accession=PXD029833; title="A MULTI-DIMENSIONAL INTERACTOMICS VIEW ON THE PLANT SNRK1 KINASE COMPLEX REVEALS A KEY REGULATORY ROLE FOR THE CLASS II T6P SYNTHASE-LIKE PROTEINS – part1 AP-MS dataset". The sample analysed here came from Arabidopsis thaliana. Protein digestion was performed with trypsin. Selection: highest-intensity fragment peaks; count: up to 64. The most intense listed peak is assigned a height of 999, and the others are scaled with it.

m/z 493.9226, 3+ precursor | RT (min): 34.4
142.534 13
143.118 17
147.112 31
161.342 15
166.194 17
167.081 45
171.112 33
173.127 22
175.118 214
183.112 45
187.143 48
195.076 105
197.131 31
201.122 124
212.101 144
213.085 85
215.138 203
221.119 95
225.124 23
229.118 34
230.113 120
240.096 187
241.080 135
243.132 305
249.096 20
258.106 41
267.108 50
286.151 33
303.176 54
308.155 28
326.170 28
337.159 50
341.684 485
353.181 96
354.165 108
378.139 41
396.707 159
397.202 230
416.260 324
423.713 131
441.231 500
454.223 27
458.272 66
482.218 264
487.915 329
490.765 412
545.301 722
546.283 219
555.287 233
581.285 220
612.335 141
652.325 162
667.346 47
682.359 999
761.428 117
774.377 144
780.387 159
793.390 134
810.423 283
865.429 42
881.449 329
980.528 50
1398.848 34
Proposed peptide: QELEVAQHELQR, probability 99%
Molecular formula: C62H102N20O22 | Calculated monoisotopic mass: 1478.7478 Da | Precursor error: -1.2 ppm | Precursor neutral mass: 1478.746 Da | Order not shown by the fragments: Q1-E2
Matched peaks:
- internal VA-CO, 143.118
- internal VA, 171.112
- y1, 175.118
- internal EV-CO, 201.122
- internal EL-CO, 215.138
- internal EL-H2O, 225.124
- internal EV, 229.118
- a2, 230.113
- b2-H2O, 240.096
- b2-NH3, 241.080
- internal EL, 243.132
- internal HE-H2O, 249.096
- b2, 258.106
- internal HE, 267.108
- y2-NH3, 286.151
- y2, 303.176
- internal AQH, 337.159
- y5 2+, 341.684
- b3-H2O, 353.181
- b3-NH3, 354.165
- y6-H2O 2+, 396.707
- y6-NH3 2+, 397.202
- y3, 416.260
- y7 2+, 441.231
- b4-H2O, 482.218
- precursor-H2O 3+, 487.915
- y8 2+, 490.765
- y4, 545.301
- y9-H2O 2+, 546.283
- y9 2+, 555.287
- b5-H2O, 581.285
- b6-H2O, 652.325
- y11-H2O 2+, 667.346
- y5, 682.359
- b7-H2O, 780.387
- y6-NH3, 793.390
- y6, 810.423
- y7, 881.449
- y8, 980.528